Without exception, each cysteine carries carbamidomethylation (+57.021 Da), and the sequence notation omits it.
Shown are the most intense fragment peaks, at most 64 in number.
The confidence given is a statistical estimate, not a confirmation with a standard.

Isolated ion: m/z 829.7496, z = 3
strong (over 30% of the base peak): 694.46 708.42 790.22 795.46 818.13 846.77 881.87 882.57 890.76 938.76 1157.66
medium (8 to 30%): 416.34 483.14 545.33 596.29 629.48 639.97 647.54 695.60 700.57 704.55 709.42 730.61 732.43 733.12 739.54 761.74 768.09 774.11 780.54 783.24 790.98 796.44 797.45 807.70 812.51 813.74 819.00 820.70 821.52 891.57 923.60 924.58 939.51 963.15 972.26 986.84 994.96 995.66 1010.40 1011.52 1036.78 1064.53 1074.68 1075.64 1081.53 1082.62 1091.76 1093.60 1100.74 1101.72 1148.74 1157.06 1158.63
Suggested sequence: KLGTDESTFNSLLASQSYEQLR [very high, 99%]
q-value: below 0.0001; Neutral mass: 2486.227 Da
Ions assigned: [(795.46, "y6"), (846.77, "b16 2+"), (708.42, "y5"), (890.76, "b17 2+"), (1157.06, "b21 2+"), (1100.74, "b20 2+"), (1010.40, "y8"), (545.33, "y4"), (739.54, "b14 2+"), (1036.78, "b19 2+"), (1081.53, "y9"), (1011.52, "y8 isotope"), (796.44, "y6 isotope"), (972.26, "b18 2+"), (923.60, "y7"), (783.24, "b15 2+"), (416.34, "y3"), (647.54, "b12 2+"), (1064.53, "y9-NH3"), (1093.60, "b10")]

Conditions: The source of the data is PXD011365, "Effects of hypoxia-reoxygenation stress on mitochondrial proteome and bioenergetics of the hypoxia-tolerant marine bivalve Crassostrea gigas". The sample was sourced from Magallana gigas. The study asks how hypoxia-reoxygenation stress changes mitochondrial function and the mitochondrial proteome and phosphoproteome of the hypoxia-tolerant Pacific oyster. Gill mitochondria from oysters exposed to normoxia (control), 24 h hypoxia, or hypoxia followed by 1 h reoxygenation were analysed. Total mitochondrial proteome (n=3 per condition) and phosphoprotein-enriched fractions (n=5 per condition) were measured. Experimental condition: material: gill mitochondria; extract: phosphoprotein-enriched mitochondrial proteins. For digestion, trypsin was used. Fragments were measured at unit resolution, so match them within 0.5 m/z.